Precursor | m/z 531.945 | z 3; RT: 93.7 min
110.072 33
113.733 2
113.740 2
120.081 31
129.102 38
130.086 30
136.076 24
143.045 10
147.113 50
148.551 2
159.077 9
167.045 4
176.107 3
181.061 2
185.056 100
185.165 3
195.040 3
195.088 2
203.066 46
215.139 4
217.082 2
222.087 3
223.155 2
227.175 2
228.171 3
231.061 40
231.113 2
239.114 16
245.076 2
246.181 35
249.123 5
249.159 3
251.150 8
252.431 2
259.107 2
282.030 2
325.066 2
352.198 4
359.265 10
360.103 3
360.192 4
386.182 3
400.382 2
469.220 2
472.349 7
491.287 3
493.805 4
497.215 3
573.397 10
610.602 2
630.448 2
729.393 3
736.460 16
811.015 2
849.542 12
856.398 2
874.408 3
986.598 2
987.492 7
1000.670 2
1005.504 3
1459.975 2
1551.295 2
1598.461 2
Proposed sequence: DDEFTHLYTLIVK
Certainty: 0.99
Modifications: none
Matched intensity: 69%
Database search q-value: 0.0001
Measured neutral mass: 1592.813 Da
Annotated peaks:
imm H 110.072
imm F 120.081
y1-H2O+ 129.102
y1-NH3+ 130.086
imm Y 136.076
y1+ 147.113
a2+ 203.066
int(TL) 215.139
int(DE-CO) 217.082
int(HL-CO) 223.155
int(LI) 227.175
y2-H2O+ 228.171
b2+ 231.061
int(FT-H2O) 231.113
int(TH) 239.114
int(DE) 245.076
y2+ 246.181
int(FT) 249.123
int(HL) 251.150
int(THL) 352.198
y3+ 359.265
b3+ 360.103
int(FTH) 386.182
y4+ 472.349
int(LYTL) 491.287
y8++ 493.805
y5+ 573.397
y6+ 736.460
y7+ 849.542
y8+ 986.598

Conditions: Proteins were digested with trypsin. MS instrument: Q Exactive.